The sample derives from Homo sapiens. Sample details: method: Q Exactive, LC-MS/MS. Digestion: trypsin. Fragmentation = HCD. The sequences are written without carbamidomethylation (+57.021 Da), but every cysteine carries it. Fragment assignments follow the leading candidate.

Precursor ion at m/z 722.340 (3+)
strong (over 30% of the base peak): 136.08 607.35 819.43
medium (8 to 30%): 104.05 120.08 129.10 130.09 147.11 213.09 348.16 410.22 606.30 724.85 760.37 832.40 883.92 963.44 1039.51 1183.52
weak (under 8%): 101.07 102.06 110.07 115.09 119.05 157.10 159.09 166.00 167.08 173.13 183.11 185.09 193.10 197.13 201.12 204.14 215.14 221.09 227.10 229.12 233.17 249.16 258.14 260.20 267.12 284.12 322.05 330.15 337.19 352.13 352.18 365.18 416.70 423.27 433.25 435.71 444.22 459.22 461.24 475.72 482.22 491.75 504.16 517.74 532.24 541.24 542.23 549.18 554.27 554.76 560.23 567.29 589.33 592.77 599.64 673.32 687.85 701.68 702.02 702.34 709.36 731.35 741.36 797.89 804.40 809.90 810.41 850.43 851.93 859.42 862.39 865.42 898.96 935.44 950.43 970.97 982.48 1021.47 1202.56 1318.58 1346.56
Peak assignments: 147.11 is y1+, 260.20 is y2+, 607.35 is y5+, 819.43 is y7+, 410.22 is y7++, 982.48 is y8+, 491.75 is y8++, 1039.51 is y9+, 606.30 is b6+, 352.18 is b7++, 832.40 is b8+, 416.70 is b8++, 963.44 is b9+, 482.22 is b9++, 1183.52 is b11+, 129.10 is y1-H2O+, 130.09 is y1-NH3+, 589.33 is y5-H2O+, 804.40 is a8+, 935.44 is a9+, 157.10 is PS-CO internal, 167.08 is PS-H2O internal, 185.09 is PS internal, 193.10 is YG-CO internal, 213.09 is PD internal, 221.09 is YG internal, 227.10 is PE internal, 284.12 is GPE internal, 330.15 is PSY-H2O internal, 348.16 is PSY internal, 352.13 is MYG internal, 461.24 is PSYL internal, 560.23 is PDPSY internal, 673.32 is PDPSYL internal, 102.06 is immonium E, 104.05 is immonium M, 120.08 is immonium F, 136.08 is immonium Y
Proposed peptide: TSRFGGPEMYGYPDPSYLK
Probability: 0.99
Chemical formula: C99H141N23O30S | Share of listed intensity explained: 67% | Cleavages seen: 10 of 18 | Organism: Homo sapiens | Stretches of unproven order: T1-G6, P13-D14, P15-Y17